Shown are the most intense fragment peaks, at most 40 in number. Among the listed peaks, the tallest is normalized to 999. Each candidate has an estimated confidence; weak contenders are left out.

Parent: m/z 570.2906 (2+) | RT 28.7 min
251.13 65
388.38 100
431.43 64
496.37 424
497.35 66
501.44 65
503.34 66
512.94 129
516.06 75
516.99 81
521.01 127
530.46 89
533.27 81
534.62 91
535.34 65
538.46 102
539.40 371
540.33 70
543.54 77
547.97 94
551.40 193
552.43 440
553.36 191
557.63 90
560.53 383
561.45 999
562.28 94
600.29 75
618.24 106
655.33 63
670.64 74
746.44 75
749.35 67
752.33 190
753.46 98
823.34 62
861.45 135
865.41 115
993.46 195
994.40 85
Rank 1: FMDKDDLKK - very high, 99%
Modified residues: none
Monoisotopic mass: 1138.5692 Da
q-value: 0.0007
Source protein: Fermitin family-like protein 2 (CGI_10011808, K1QAR9)
Precursor neutral mass: 1138.567 Da
Residues the ladder does not order: F1-M2
Peaks accounted for:
561.45  precursor-H2O++
993.46  b8
752.33  b6
861.45  y7
865.41  b7
618.24  y5
388.38  y3
753.46  b6 iso1
994.40  b8 iso1
600.29  y5-H2O
746.44  y6
503.34  y4
251.13  a2
431.43  y7++

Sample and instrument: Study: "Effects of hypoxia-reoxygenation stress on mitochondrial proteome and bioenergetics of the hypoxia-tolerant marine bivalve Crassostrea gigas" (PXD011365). The sample originates from Magallana gigas. Recorded for this sample: material: gill mitochondria; extract: phosphoprotein-enriched mitochondrial proteins. The proteins had been digested by trypsin. Note that fragmentation was by CID. MS2 resolution: low (0.5 m/z tolerance).